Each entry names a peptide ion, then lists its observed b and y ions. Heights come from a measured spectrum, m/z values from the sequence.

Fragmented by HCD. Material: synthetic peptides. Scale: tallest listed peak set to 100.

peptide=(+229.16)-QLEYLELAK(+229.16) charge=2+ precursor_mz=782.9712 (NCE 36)
358.229,100.0 = b1
376.276,62.0 = y1
447.313,54.0 = y2
471.313,47.0 = b2
560.397,54.0 = y3
600.355,86.0 = b3
689.440,46.0 = y4
763.419,58.0 = b4
802.524,39.0 = y5
876.503,42.0 = b5
965.587,44.0 = y6
1005.545,62.0 = b6
1094.630,29.0 = y7
1118.630,32.0 = b7
1189.667,22.0 = b8
1207.714,43.0 = y8

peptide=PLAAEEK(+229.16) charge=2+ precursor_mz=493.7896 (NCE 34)
211.144,55.0 = b2
282.181,40.0 = b3
353.218,12.0 = b4
376.276,31.0 = y1
445.263,3.0 = y6++
482.261,6.0 = b5
505.318,36.0 = y2
611.304,2.0 = b6
634.361,37.0 = y3
705.398,53.0 = y4
776.435,100.0 = y5
889.519,18.0 = y6

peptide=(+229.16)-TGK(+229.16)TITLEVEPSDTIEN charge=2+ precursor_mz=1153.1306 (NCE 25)
262.103,8.0 = y2
331.218,5.0 = b1
476.235,4.0 = y4
651.905,16.0 = b8++
701.440,23.0 = b9++
765.961,100.0 = b10++
775.347,97.0 = y7
814.487,15.0 = b11++
846.545,7.0 = b4
858.003,6.0 = b12++
904.389,22.0 = y8
915.517,67.0 = b13++
959.629,15.0 = b5
966.041,46.0 = b14++
1003.458,8.0 = y9
1022.583,59.0 = b15++
1060.677,9.0 = b6
1087.104,76.0 = b16++
1132.500,6.0 = y10
1173.761,13.0 = b7
1302.803,12.0 = b8
1401.872,20.0 = b9
1530.914,38.0 = b10

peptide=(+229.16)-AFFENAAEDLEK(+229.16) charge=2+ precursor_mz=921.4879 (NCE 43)
301.207,100.0 = b1
376.276,50.0 = y1
448.276,65.0 = b2
505.318,18.0 = y2
595.344,25.0 = b3
618.402,29.0 = y3
724.387,26.0 = b4
733.429,10.0 = y4
838.430,26.0 = b5
862.472,5.0 = y5
909.467,12.0 = b6
933.509,6.0 = y6
980.504,6.0 = b7
1004.546,4.0 = y7
1109.547,4.0 = b8
1118.589,3.0 = y8
1224.573,11.0 = b9
1247.632,1.0 = y9
1337.657,1.0 = b10

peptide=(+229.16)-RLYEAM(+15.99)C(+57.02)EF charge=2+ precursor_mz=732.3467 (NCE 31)
166.086,30.2 = y1
295.129,9.4 = y2
386.271,20.8 = b1
396.234,52.8 = b4++
431.753,37.7 = b5++
455.159,24.5 = y3
499.355,7.6 = b2
505.271,34.0 = b6++
585.286,39.6 = b7++
602.195,3.8 = y4
649.807,100.0 = b8++
662.419,18.9 = b3
791.461,64.2 = b4
862.498,50.9 = b5
1009.534,24.5 = b6
1169.564,5.7 = b7
1298.607,5.7 = b8

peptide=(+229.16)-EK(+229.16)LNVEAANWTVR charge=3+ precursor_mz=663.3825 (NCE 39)
175.119,71.0 = y1
274.187,12.0 = y2
358.739,28.0 = b2++
359.213,19.0 = b1
375.235,8.0 = y3
415.281,24.0 = b3++
472.302,100.0 = b4++
521.837,30.0 = b5++
561.314,14.0 = y4
586.358,85.0 = b6++
621.877,47.0 = b7++
657.395,66.0 = b8++
675.357,11.0 = y5
714.417,62.0 = b9++
716.471,5.0 = b2
746.394,18.0 = y6
807.456,6.0 = b10++
815.467,10.0 = y12++
817.432,40.0 = y7
857.980,3.0 = b11++
907.514,11.0 = b12++
943.598,7.0 = b4
946.474,27.0 = y8
1045.542,12.0 = y9
1159.585,11.0 = y10
1272.670,5.0 = y11

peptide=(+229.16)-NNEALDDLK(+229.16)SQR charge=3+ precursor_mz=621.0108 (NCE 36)
175.119,28.0 = y1
303.178,4.0 = y2
344.213,12.0 = b1
374.237,3.0 = y4++
390.210,8.0 = y3
430.779,100.0 = y5++
458.256,13.0 = b2
488.293,80.0 = y6++
545.806,6.0 = y7++
587.299,31.0 = b3
602.348,6.0 = y8++
637.867,21.0 = y9++
658.336,36.0 = b4
702.388,7.0 = y10++
736.411,21.0 = b9++
747.467,2.0 = y4
759.410,12.0 = y11++
771.420,11.0 = b5
779.927,8.0 = b10++
843.957,29.0 = b11++
860.552,6.0 = y5
886.447,35.0 = b6
975.578,5.0 = y6
1001.474,38.0 = b7
1090.605,6.0 = y7
1114.558,3.0 = b8
1203.689,4.0 = y8
1274.727,3.0 = y9
1403.769,1.0 = y10
1517.812,1.0 = y11